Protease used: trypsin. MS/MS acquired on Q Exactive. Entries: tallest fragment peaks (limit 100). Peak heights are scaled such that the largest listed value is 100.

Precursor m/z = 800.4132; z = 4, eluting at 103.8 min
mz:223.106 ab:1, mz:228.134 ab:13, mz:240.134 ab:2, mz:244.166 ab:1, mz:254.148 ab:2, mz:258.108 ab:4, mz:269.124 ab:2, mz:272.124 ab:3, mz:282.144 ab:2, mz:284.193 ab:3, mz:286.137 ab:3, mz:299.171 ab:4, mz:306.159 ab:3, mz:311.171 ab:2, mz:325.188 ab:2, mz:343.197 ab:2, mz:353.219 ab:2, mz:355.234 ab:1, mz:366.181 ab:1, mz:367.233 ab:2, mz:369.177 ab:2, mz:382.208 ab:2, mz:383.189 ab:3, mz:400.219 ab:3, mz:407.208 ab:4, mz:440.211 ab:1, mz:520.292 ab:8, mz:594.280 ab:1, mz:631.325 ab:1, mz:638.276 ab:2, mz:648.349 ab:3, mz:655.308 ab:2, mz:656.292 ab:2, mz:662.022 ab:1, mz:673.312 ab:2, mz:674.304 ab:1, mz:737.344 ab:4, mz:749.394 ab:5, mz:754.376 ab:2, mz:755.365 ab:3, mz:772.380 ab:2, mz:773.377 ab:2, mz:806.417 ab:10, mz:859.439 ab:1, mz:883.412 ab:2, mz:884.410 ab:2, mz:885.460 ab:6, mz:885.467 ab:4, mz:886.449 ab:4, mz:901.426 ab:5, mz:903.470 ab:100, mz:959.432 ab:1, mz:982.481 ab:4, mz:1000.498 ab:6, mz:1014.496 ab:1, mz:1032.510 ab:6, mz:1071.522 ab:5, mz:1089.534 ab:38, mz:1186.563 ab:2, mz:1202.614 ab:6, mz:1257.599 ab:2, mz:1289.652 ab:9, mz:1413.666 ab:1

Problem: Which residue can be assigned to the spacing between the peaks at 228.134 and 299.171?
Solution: The step is 71.037; alanine (A) has residue mass 71.037 and matches it.

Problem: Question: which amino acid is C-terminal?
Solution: Arginine (R)

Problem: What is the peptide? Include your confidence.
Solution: NLATGSEVEVGEAVGIIAAQSIGEPGTQLTMR
Assignment confidence: secure, 99%

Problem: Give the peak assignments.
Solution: y8 903.470 | y10 1089.534 | b2 228.134 | y7 806.417 | y12 1289.652 | y4 520.292 | y8-H2O 885.460 | y11 1202.614 | b10 1000.498 | y9 1032.510 | b9 901.426 | y6 749.394 | y10-H2O 1071.522 | y8-NH3 886.449 | internal GEA 258.108 | b3 299.171 | y3 407.208 | b10-H2O 982.481 | b4-NH3 383.189 | y2 306.159 | b8-NH3 755.365 | y5 648.349 | internal EVG 286.137 | b4 400.219 | internal TQL 343.197 | b7-NH3 656.292 | b13 1257.599 | b9-NH3 884.410 | b4-H2O 382.208 | b3-NH3 282.144 | internal TQL-H2O 325.188 | b7-H2O 655.308 | b9-H2O 883.412 | b8 772.380 | b7 673.312 | b8-H2O 754.376 | b12 1186.563 | internal GIIA 355.234 | y5-NH3 631.325 | b5-NH3 440.211 | y9-H2O 1014.496 | b15 1413.666

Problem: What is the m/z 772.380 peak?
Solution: m/z 772.380, ion b8, the first 8 residues (NLATGSEV), charge 1+.

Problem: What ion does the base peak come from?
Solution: The signal at m/z 903.470 is annotated y8: the last 8 residues (PGTQLTMR), charge 1+.

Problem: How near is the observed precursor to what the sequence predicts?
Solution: The m/z calculates to 800.4132, so the error is 0.0 ppm.

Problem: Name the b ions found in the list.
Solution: b2, b3, b4, b7, b8, b9, b10, b12, b13 and b15.